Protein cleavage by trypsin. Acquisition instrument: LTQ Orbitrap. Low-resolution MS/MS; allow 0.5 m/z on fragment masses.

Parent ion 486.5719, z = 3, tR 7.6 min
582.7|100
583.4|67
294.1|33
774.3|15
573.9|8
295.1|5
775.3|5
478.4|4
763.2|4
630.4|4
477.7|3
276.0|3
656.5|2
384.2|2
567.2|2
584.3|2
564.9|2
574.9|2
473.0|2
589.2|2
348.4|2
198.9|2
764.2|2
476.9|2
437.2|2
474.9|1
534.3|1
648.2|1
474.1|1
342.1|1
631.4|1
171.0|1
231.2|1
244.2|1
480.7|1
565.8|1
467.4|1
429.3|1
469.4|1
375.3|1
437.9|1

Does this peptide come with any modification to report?
No, none to report.

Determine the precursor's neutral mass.
1456.694 Da. Working: subtract the proton mass 1.00728 from the m/z, then multiply by 3.

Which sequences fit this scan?
1) REFTNDKASDFK (confidence 99%)

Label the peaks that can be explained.
| m/z | ion |
|---|---|
| 276.0 | y2-H2O |
| 294.1 | y2 |
| 567.2 | y5 |
| 573.9 | b10-H2O^2+ |
| 582.7 | b10^2+ |
| 630.4 | b5-H2O |
| 631.4 | b5-H2O isotope |
| 656.5 | b11^2+ |
| 763.2 | b6 |
| 764.2 | b6 isotope |

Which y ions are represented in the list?
y2 and y5.

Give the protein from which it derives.
ABC transporter substrate-binding protein (GJQ57_18930, A0A7X2HQC3, Ralstonia pickettii), residues 200 to 211 (other genes whose proteins hold it: 2).

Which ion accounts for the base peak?
Assignment for m/z 582.7: b10^2+, i.e. the first 10 residues (REFTNDKASD), charge 2+.